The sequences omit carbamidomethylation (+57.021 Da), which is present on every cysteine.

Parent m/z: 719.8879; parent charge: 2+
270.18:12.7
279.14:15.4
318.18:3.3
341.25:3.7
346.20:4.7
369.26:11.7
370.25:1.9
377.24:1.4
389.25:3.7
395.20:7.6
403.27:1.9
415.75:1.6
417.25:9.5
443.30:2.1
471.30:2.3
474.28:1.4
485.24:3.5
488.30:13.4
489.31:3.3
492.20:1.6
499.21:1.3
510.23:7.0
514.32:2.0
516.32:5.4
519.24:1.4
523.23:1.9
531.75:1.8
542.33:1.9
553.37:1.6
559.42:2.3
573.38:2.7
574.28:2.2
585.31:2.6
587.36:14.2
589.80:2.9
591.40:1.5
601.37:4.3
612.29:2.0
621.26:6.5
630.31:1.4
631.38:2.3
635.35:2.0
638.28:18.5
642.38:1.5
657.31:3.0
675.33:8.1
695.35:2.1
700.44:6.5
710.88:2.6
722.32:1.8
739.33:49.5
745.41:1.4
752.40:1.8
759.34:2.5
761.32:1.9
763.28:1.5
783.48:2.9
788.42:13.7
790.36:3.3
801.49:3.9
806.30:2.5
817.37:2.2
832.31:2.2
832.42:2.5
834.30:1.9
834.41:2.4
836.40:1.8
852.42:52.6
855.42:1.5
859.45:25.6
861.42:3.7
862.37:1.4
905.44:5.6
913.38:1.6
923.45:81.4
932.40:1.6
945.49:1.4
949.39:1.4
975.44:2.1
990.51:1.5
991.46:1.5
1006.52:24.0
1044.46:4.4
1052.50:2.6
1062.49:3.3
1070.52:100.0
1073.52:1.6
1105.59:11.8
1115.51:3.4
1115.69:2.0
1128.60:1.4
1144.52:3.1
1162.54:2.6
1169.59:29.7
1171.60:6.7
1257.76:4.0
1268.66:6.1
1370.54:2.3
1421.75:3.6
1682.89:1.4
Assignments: b3 270.18; int(VFA) 318.18; b4 369.26; y3 395.20; int(AVVF) 417.25; y4 510.23; b5 516.32; y5-CH4SO 574.28; y10²⁺ 585.31; b6 587.36; y5-NH3 621.26; y5 638.28; y6-CH4SO 675.33; b7 700.44; parent-H2O²⁺ 710.88; y6-NH3 722.32; y6 739.33; b8-H2O 783.48; y7-CH4SO 788.42; b8 801.49; y7-H2O 834.41; y7 852.42; y8-CH4SO 859.45; y8-H2O 905.44; y8 923.45; y9-CH4SO 1006.52; y9 1070.52; b11-NH3 1128.60; y10 1169.59; y11 1268.66
Leading candidate: VAVVFALTQDTM[+15.9949]K
Chance of being right: 0.99
Alternatives: none close
Elemental formula: C64H107N15O20S; Calculated monoisotopic mass: 1437.7538 Da; Mass error: +5.2 ppm; Share of listed intensity explained: 72%; Cleavages seen: 9 of 12; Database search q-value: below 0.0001; Neutral mass: 1437.761 Da

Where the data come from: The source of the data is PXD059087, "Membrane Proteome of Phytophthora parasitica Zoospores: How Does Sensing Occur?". Source species: Phytophthora nicotianae. The sample: material: zoospore flagella membrane fraction; time: zoospore stage; medium: V8 liquid medium, then 2% water agar for 7 days, zoospores released in water; extract: membrane-enriched (Mem-PER), SDS-PAGE gel band in-gel tryptic digest. Proteolysis was carried out with trypsin. The measurements were made on timsTOF Pro.